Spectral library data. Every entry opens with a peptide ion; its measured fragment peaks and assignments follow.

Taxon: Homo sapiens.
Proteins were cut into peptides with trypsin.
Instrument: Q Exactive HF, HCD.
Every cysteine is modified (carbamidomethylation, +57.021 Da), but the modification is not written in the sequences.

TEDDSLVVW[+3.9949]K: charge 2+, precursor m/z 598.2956
120.081 [247]; 126.055 [88]; 129.102 [351] y1-H2O; 130.086 [158] y1-NH3; 136.076 [303]; 140.071 [218]; 147.113 [370] y1; 155.118 [94];
156.077 [90]; 159.076 [98]; 168.065 [154]; 174.055 [113]; 175.119 [409]; 183.113 [188]; 183.149 [206]; 185.092 [249];
195.112 [101]; 200.139 [573]; 201.123 [438]; 203.103 [999] a2; 211.144 [178]; 215.139 [87]; 228.134 [213]; 229.118 [606];
231.097 [367] b2; 244.165 [80]; 255.145 [86]; 266.161 [97]; 282.168 [217]; 284.172 [256]; 298.140 [80]; 312.192 [90];
316.150 [119]; 318.093 [87]; 320.160 [151] y2-NH3; 325.187 [216]; 327.700 [230]; 330.695 [241]; 337.187 [267] y2; 342.201 [121];
379.221 [713]; 413.165 [130]; 431.176 [236]; 436.255 [246] y3; 451.265 [138]; 497.282 [105]; 530.244 [161]; 535.323 [135] y4;
557.340 [334]; 563.328 [216]; 590.334 [309]; 654.393 [857]; 660.381 [171]; 740.364 [425]; 741.430 [713]; 757.435 [454];
838.437 [89]; 850.465 [92] y7; 856.451 [791]; 868.452 [175]; 965.493 [277] y8; 967.558 [162]; 969.534 [276]; 1084.562 [188]
Estimated confidence: 90%

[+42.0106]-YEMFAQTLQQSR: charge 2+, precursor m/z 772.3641
120.081 [600] immonium F; 128.107 [59]; 129.066 [89]; 129.102 [228]; 130.086 [145]; 136.075 [365] immonium Y; 143.117 [88]; 147.112 [226];
157.133 [65]; 159.091 [61]; 163.111 [201]; 169.133 [128]; 171.076 [244]; 171.112 [99]; 173.128 [158]; 175.119 [307] y1;
178.086 [290] a1; 183.149 [89]; 185.128 [101]; 187.144 [112] int. TL-CO; 197.128 [124] int. TL-H2O; 201.123 [152]; 206.081 [507] b1; 211.143 [66];
213.123 [106]; 215.139 [120] int. TL; 216.097 [118] int. QS; 227.102 [64]; 229.118 [61]; 233.095 [64] int. EM-CO; 235.106 [66]; 242.150 [74] int. LQ;
243.133 [72]; 244.165 [124]; 251.121 [100]; 260.196 [74]; 261.089 [65] int. EM; 262.150 [157] y2; 282.144 [175]; 288.202 [67];
300.154 [94]; 335.123 [999] b2; 368.156 [60]; 368.229 [145]; 372.155 [61]; 381.212 [66]; 390.209 [141] y3; 395.227 [87];
438.168 [81] a3; 466.164 [401] b3; 518.266 [235] y4; 613.232 [126] b4; 631.349 [239] y5; 732.398 [390] y6; 835.492 [77]; 843.432 [96] y7-NH3;
860.456 [450] y7; 931.493 [783] y8; 1015.518 [124]; 1061.542 [66] y9-NH3; 1078.563 [456] y9; 1209.605 [145] y10; 1272.693 [98]; 1330.746 [79]
Estimated confidence: 90%

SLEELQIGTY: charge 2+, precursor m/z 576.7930
120.081 [280]; 129.102 [120]; 130.086 [51]; 131.081 [87] int. GT-CO; 136.076 [548] immonium Y; 143.118 [45] int. IG-CO; 147.113 [77]; 149.045 [82];
159.076 [129] int. GT; 159.092 [48]; 163.112 [204]; 165.055 [227]; 167.056 [49]; 171.113 [48] int. IG; 173.129 [999] a2; 175.119 [97];
182.081 [646] y1; 197.129 [63]; 201.124 [454] b2; 207.113 [35]; 214.155 [59] int. LQ-CO; 215.139 [55] int. LE-CO; 221.084 [150]; 225.124 [58] int. LE-H2O;
229.118 [59]; 235.108 [44]; 239.095 [164]; 241.082 [58] int. EE-H2O; 242.150 [203] int. LQ; 243.134 [69] int. LE; 259.093 [167] int. EE; 265.119 [112] y2-H2O;
272.160 [52] int. IGT; 281.051 [65]; 283.129 [180] y2; 285.010 [228]; 299.062 [179]; 312.156 [48] b3-H2O; 322.140 [195] y3-H2O; 326.172 [35];
330.166 [113] b3; 340.150 [47] y3; 344.977 [55]; 353.181 [62] int. ELQ-H2O; 354.165 [79] int. LEE-H2O; 355.070 [772]; 371.193 [97] int. ELQ; 372.175 [116] int. LEE;
383.193 [42]; 400.985 [57]; 415.037 [70]; 418.995 [58]; 435.224 [125] y4-H2O; 441.198 [73] b4-H2O; 459.209 [151] b4; 482.226 [42];
500.235 [77] int. EELQ; 538.199 [38]; 544.299 [37] a5; 554.285 [51] b5-H2O; 563.281 [59] y5-H2O; 572.294 [79] b5; 700.349 [71] b6; 721.331 [38]
Estimated confidence: 99%

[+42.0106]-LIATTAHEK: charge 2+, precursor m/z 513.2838
120.081 [66]; 127.050 [34]; 128.107 [83] a1; 129.066 [43]; 129.102 [65] y1-H2O; 130.086 [36] y1-NH3; 131.082 [28]; 133.061 [515];
136.076 [999]; 143.118 [53]; 145.097 [52]; 147.076 [62]; 147.113 [62] y1; 155.082 [43]; 156.102 [31] b1; 157.061 [34];
157.134 [49]; 159.076 [67]; 171.113 [55]; 172.108 [94]; 173.056 [299]; 173.092 [43]; 173.129 [37]; 175.071 [48];
175.119 [65]; 185.128 [45]; 186.087 [47]; 187.144 [44]; 190.082 [262]; 197.129 [40]; 199.181 [54]; 201.124 [37];
203.103 [42]; 215.139 [63]; 254.150 [34]; 255.145 [57]; 269.186 [98] b2; 274.104 [43]; 283.140 [465]; 291.130 [122];
320.124 [77]; 327.075 [48]; 351.202 [30]; 368.229 [70]; 396.225 [97]; 413.215 [69] y3; 446.205 [29]; 472.288 [93];
479.261 [35]; 484.252 [33] y4; 497.275 [28]; 571.356 [33]; 585.298 [44] y5; 611.278 [30]; 614.351 [33]; 628.342 [42];
645.372 [49]; 669.323 [28] y6-NH3; 672.405 [91]; 686.347 [219] y6; 739.372 [45] y7-H2O; 743.445 [34]; 757.383 [266] y7; 870.466 [51] y8
Estimated confidence: 85%